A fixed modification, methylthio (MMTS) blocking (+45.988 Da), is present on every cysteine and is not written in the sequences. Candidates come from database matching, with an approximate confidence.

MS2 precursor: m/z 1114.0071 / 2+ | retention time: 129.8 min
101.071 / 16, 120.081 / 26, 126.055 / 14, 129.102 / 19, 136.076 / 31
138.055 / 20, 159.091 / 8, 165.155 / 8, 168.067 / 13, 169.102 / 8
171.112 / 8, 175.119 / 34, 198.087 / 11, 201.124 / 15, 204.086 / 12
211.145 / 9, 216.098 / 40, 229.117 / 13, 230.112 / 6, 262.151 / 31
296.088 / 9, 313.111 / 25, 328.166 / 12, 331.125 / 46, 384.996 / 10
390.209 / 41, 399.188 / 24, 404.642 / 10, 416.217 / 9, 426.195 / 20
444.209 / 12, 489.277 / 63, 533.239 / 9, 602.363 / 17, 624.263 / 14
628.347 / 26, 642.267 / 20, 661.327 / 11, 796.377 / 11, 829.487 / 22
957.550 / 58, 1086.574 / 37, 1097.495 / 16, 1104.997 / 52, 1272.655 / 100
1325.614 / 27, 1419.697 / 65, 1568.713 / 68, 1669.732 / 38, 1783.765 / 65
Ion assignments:
175.119: y_1+
262.151: y_2+
390.209: y_3+
489.277: y_4+
602.363: y_5+
829.487: y_7+
957.550: y_9+
1272.655: y_12+
1568.713: y_14+
216.098: b_2+
331.125: b_3+
444.209: b_4+
198.087: b_2-H2O+
313.111: b_3-H2O+
426.195: b_4-H2O+
642.267: b_6-NH3+
101.071: a_1+
416.217: a_4+
1104.997: p-H2O++
201.124: internal DI-CO
229.117: internal DI
120.081: F immonium
Likeliest peptide: QSDINTCFGEEGANLIVQSR
Confidence: 0.99
Also possible: none found
Mods: only the fixed ones | Formula: C91H147N27O34S2 | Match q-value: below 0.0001 | Neutral mass: 2226.000 Da | Residues the ladder does not order: Q1-S2, N5-T6, C7-F8, G9-E11, G12-A13, N14-L15

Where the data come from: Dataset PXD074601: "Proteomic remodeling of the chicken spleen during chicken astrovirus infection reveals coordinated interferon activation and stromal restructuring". Source organism: Gallus gallus. Recorded for this sample: strain: specific-pathogen-free White Leghorn; material: spleen; time: 4 days post-infection. Enzyme: trypsin. MS used: Q Exactive.